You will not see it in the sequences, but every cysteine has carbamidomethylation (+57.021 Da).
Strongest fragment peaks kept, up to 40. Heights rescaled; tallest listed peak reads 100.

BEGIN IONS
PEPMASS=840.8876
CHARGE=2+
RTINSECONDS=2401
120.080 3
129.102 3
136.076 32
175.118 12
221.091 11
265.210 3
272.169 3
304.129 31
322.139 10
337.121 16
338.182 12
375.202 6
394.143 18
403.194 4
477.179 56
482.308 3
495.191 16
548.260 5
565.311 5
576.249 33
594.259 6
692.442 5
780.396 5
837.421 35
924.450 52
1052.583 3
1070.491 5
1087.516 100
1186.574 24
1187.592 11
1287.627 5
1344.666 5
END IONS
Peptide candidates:
1) [Acetyl]-MYGTVYSGSQNLYR | high, 99%
Modifications: acetylation on the N-terminus
Error: -0.4 ppm
Explained intensity: 91%
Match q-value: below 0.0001
Protein match: RNA helicase (NEZAVI_LOCUS8329, A0A9P0HB55)
Position in protein: 1-14
Species: Nezara viridula
Residues the ladder does not order: M1-Y2, S9-Q10, N11-L12
Marked peaks:
- 175.118: y1
- 338.182: y2
- 565.311: y4
- 780.396: y6
- 837.421: y7
- 924.450: y8
- 1087.516: y9
- 1186.574: y10
- 1287.627: y11
- 1344.666: y12
- 337.121: b2
- 394.143: b3
- 495.191: b4
- 594.259: b5
- 1070.491: y9-NH3
- 477.179: b4-H2O
- 576.249: b5-H2O
- 221.091: int. YG
- 304.129: int. YGT-H2O
- 322.139: int. YGT
- 136.076: Y immonium

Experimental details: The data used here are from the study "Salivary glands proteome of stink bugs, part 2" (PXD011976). Material from Nezara viridula was analysed. Sample details: material: salivary glands; sex and stage: mature female; extract: soluble protein extract, trypsin digest. Digested with trypsin. Note that the instrument was Q Exactive Plus.